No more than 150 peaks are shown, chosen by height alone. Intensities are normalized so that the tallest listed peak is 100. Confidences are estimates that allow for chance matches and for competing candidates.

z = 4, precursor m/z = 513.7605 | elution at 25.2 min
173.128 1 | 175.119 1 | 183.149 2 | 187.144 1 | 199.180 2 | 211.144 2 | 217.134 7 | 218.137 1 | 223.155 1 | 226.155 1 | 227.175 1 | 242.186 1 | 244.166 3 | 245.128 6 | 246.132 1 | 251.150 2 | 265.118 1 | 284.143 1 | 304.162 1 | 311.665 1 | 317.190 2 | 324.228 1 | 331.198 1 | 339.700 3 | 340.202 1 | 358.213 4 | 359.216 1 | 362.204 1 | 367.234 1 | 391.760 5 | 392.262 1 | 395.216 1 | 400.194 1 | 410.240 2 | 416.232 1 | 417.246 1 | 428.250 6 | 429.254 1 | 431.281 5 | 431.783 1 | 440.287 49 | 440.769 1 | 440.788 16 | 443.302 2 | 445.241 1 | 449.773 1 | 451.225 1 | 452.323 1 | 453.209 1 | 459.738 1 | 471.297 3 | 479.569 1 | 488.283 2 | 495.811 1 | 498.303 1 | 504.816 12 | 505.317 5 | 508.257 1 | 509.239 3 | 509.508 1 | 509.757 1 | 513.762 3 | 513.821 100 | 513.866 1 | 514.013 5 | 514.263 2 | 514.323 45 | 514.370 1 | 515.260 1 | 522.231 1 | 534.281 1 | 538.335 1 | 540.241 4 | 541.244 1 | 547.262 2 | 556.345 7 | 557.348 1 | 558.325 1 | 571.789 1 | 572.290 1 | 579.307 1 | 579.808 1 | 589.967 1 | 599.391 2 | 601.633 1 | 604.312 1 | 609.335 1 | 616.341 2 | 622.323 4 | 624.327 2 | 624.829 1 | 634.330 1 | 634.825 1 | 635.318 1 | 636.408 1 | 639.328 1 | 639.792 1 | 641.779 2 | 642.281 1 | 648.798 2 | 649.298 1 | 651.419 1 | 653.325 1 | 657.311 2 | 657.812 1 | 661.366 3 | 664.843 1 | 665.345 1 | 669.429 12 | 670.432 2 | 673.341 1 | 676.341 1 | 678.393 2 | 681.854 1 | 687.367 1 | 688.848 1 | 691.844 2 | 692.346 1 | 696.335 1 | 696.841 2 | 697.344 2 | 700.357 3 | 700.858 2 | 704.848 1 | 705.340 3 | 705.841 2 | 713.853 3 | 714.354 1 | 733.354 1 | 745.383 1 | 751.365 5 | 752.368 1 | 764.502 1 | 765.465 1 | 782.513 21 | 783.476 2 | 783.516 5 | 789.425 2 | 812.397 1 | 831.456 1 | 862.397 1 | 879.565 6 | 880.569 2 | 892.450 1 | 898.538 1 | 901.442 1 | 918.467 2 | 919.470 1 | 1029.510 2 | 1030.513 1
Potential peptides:
  HLSDSINQKHFEQAIER	fairly confident, 90%
Elemental formula: C88H138N28O29; Matched intensity: 10%; Protein match: Mitochondrial inner membrane m-AAA protease component AFG3L2 (AFG3L2, Q9Y4W6); Protein's organism: Homo sapiens; Order not shown by the fragments: H1-L2, N7-Q8
Fragment annotation: 175.119 [y1]; 223.155 [a2]; 251.150 [b2]; 304.162 [y2]; 417.246 [y3]; 451.225 [y15⁴⁺]; 453.209 [b4]; 479.569 [b12³⁺]; 488.283 [y4]; 509.508 [precursor-NH3⁴⁺]; 509.757 [precursor-NH3⁴⁺ isotope]; 513.762 [precursor⁴⁺]; 514.013 [precursor⁴⁺ isotope]; 514.263 [precursor⁴⁺ 2nd isotope]; 522.231 [b5-H2O]; 540.241 [b5]; 541.244 [b5 isotope]; 571.789 [b10-H2O²⁺]; 572.290 [y14³⁺]; 579.307 [y9²⁺]; 579.808 [y9²⁺ isotope]; 616.341 [y5]; 634.330 [y10-H2O²⁺]; 634.825 [y10-NH3²⁺]; 635.318 [b6-H2O]; 653.325 [b6]; 691.844 [y11-NH3²⁺]; 692.346 [y11-NH3²⁺ isotope]; 700.357 [y11²⁺]; 700.858 [y11²⁺ isotope]; 745.383 [y6]; 892.450 [y7]; 901.442 [y15²⁺]; 1029.510 [y8]; 1030.513 [y8 isotope]
Further peaks fit a co-eluting peptide: FPLLKPSPK, 2+, precursor 513.82. Ions: 244.166 [y2]; 245.128 [b2]; 331.198 [y3]; 358.213 [b3]; 428.250 [y4]; 471.297 [b4]; 556.345 [y5]; 599.391 [b5]; 669.429 [y6]; 782.513 [y7]; 783.476 [b7]; 879.565 [y8]

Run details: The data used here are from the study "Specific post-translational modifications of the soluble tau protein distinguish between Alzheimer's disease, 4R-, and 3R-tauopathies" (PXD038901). The sample is from Homo sapiens. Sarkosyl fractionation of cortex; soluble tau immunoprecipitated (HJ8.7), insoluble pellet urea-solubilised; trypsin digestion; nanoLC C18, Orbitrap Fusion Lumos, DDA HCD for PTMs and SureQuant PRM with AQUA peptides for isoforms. Recorded for this sample: material: post mortem brain cortex. The sample was digested using trypsin. For these measurements the instrument was Orbitrap Fusion Lumos and fragmentation was done by HCD.